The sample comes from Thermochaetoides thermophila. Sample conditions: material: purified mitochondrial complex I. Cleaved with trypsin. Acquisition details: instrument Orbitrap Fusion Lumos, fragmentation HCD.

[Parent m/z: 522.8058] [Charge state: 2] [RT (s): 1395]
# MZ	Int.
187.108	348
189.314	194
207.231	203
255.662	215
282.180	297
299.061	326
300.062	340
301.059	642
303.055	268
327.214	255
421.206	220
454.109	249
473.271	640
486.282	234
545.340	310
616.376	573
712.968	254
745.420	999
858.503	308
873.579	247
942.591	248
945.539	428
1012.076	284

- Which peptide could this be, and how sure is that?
  VSIEAGNVKK (0.99)

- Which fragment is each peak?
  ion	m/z
b_2	187.108
b_3-H2O	282.180
y_9^2	473.271
y_5	545.340
y_6	616.376
y_7	745.420
y_8	858.503
y_9	945.539

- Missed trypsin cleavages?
  No cut occurred after K9, so the count is 1.